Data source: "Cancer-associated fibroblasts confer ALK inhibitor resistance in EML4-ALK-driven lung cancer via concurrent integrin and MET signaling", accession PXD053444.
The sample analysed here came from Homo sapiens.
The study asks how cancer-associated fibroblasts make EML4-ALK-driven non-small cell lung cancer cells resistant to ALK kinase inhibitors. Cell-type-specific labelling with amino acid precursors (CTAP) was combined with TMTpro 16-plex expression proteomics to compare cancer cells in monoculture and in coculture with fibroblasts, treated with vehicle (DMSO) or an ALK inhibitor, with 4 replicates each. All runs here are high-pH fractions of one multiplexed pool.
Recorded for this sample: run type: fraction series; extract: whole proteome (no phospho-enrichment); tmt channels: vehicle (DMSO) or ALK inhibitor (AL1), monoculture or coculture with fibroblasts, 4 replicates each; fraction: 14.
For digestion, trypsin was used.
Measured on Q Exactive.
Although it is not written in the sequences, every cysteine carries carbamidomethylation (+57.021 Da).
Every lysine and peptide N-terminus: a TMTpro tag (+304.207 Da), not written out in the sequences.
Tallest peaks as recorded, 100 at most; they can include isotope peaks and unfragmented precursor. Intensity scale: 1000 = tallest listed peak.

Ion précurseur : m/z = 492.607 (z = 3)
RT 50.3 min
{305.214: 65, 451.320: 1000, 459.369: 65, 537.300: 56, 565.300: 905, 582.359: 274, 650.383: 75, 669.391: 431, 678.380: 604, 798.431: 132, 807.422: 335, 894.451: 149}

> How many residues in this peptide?
Residue count: 7.

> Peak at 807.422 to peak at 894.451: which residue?
A gap of 87.029 fits serine (S), residue mass 87.032.

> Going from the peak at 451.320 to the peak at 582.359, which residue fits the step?
Delta = 131.039; match: methionine (M) (residue mass 131.040).

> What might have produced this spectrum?
EMIESMK [99%]

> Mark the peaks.
y1 = 451.320, b2 = 565.300, b3 = 678.380, y3 = 669.391, b4 = 807.422, y2 = 582.359, b5 = 894.451, y4 = 798.431, a3 = 650.383, cleaved tag = 305.214, a2 = 537.300

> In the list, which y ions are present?
y1, y2, y3 and y4.

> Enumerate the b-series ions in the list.
b2, b3, b4 and b5.